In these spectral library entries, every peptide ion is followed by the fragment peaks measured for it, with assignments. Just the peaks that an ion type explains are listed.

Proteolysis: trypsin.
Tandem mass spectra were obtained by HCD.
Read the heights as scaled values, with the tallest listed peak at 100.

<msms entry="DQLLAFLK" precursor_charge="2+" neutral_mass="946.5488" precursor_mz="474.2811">
<data>
<ion moz="120.0812" RelativeIntensity="28" assignment="immonium F"/>
<ion moz="129.1028" RelativeIntensity="24" assignment="y1-18"/>
<ion moz="130.0868" RelativeIntensity="20" assignment="y1-17"/>
<ion moz="147.1135" RelativeIntensity="46" assignment="y1"/>
<ion moz="185.1293" RelativeIntensity="8" assignment="int LA"/>
<ion moz="191.1190" RelativeIntensity="5" assignment="int AF-28"/>
<ion moz="199.1814" RelativeIntensity="8" assignment="int LL-28"/>
<ion moz="216.0989" RelativeIntensity="12" assignment="a2"/>
<ion moz="219.1138" RelativeIntensity="15" assignment="int AF"/>
<ion moz="226.0831" RelativeIntensity="18" assignment="b2-18"/>
<ion moz="227.0668" RelativeIntensity="33" assignment="b2-17"/>
<ion moz="227.1765" RelativeIntensity="20" assignment="int LL"/>
<ion moz="233.1649" RelativeIntensity="9" assignment="int FL-28"/>
<ion moz="242.1873" RelativeIntensity="6" assignment="y2-18"/>
<ion moz="244.0938" RelativeIntensity="100" assignment="b2"/>
<ion moz="260.1980" RelativeIntensity="46" assignment="y2"/>
<ion moz="261.1626" RelativeIntensity="3" assignment="int FL"/>
<ion moz="298.2138" RelativeIntensity="31" assignment="int LLA"/>
<ion moz="332.1985" RelativeIntensity="33" assignment="int LAF"/>
<ion moz="340.1532" RelativeIntensity="5" assignment="b3-17"/>
<ion moz="357.1781" RelativeIntensity="10" assignment="b3"/>
<ion moz="407.2672" RelativeIntensity="32" assignment="y3"/>
<ion moz="445.2827" RelativeIntensity="15" assignment="int LLAF"/>
<ion moz="478.3046" RelativeIntensity="48" assignment="y4"/>
<ion moz="591.3885" RelativeIntensity="49" assignment="y5"/>
<ion moz="704.4730" RelativeIntensity="49" assignment="y6"/>
<ion moz="815.5070" RelativeIntensity="10" assignment="y7-17"/>
</data>
</msms>
ID confidence: near certain, 99%